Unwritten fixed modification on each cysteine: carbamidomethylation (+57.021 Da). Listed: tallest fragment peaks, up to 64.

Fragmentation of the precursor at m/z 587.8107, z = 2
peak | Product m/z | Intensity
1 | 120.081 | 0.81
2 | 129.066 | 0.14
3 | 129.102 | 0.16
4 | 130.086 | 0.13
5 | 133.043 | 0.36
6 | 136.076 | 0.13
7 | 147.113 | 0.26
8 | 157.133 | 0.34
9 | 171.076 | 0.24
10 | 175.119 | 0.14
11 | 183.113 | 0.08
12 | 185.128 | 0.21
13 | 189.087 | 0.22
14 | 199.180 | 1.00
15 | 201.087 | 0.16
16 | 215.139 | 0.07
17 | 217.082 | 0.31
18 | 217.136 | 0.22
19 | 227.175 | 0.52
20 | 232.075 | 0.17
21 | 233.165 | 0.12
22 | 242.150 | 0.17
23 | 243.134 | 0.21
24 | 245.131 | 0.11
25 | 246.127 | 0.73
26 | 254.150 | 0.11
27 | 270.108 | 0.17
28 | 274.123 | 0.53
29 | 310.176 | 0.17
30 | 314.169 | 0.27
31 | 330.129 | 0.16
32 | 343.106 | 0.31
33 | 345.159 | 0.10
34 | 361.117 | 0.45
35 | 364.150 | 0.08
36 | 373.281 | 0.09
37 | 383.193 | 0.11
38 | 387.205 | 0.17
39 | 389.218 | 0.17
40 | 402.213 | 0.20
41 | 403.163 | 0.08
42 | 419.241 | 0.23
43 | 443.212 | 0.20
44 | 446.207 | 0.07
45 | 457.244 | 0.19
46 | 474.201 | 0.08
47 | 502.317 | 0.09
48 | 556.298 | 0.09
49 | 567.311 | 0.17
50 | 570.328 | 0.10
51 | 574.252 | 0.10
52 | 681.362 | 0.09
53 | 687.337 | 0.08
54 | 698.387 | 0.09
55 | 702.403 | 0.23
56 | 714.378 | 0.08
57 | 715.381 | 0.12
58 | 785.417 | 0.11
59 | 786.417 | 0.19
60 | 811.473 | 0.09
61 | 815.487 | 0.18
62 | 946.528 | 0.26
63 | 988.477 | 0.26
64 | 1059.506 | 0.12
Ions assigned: 147.113 [y(1)+ +K] | 310.176 [y(2)+ +Y] | 457.244 [y(3)+ +F] | 570.328 [y(4)+ +I] | 698.387 [y(5)+ +Q] | 811.473 [y(6)+ +L] | 217.082 [b(2)+ +TD] | 364.150 [b(3)+ +F] | 129.102 [y(1)-H2O+] | 130.086 [y(1)-NH3+] | 681.362 [y(5)-NH3+] | 189.087 [a(2)+] | 389.218 [int(FLQ)] | 120.081 [imm. F] | 136.076 [imm. Y]
Candidate: TDFLQIFYK
Confidence: high
Molecular formula: C58H83N11O15
Error: -0.1 ppm
Explained intensity: 23%
Cleavages seen: 7 of 8
Observed mass: 1173.607 Da

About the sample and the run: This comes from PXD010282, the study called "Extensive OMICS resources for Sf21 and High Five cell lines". Organisms in this study: Spodoptera frugiperda and Trichoplusia ni. Experimental condition: strain: Sf21; material: cells; extract: tryptic peptides, high pH reversed-phase prefractionated; method: MaxQuant Andromeda peak list, HCD FTMS. Protease for the digest: trypsin. Note that fragments of known charge are reported as if singly charged.